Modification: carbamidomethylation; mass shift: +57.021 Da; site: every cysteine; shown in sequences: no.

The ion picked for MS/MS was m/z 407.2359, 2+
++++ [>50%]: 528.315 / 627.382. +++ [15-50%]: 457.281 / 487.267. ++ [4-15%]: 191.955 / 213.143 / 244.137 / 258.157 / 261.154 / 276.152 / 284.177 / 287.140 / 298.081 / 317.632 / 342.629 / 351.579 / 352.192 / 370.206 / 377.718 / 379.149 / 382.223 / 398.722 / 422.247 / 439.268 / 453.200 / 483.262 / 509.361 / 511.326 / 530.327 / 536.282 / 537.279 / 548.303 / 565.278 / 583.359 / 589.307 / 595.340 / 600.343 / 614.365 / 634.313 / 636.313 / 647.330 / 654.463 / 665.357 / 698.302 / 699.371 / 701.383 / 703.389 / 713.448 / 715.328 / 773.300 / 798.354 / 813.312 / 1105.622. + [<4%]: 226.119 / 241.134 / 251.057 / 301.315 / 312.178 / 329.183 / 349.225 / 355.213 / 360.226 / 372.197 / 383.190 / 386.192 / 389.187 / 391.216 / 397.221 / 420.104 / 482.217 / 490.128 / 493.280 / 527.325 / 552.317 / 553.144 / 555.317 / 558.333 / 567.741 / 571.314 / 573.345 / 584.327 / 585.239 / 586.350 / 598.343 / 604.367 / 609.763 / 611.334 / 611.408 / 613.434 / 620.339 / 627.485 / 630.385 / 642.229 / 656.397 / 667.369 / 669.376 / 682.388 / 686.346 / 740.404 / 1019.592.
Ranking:
#1 WVAPVNK 99%
Mods: none; Theoretical neutral mass: 812.4545 Da; Precursor mass error: +3.4 ppm; Share of listed intensity explained: 35%; Bond coverage: 6 of 6; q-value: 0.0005; Residues whose order the peaks leave open: none
Peak assignments: 528.315: y5, 627.382: y6, 457.281: y4, 398.722: prec-NH3^2+, 439.268: y4-H2O, 258.157: a2, 261.154: y2, 667.369: b6, 360.226: y3

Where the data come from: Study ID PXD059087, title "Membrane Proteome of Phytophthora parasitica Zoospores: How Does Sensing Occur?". Sample origin: Phytophthora nicotianae. The study asks which membrane proteins of Phytophthora parasitica zoospores could mediate environmental sensing, and whether they are polarized between flagella and cell body. Flagella and cell bodies were separated by vortexing, enriched for membrane proteins, gel-fractionated into bands and analysed by label-free LC-MS/MS in four biological replicates per fraction. Sample conditions: material: zoospore flagella membrane fraction; time: zoospore stage; medium: V8 liquid medium, then 2% water agar for 7 days, zoospores released in water; extract: membrane-enriched (Mem-PER), SDS-PAGE gel band in-gel tryptic digest. Digestion: trypsin. The peptides were measured on timsTOF Pro.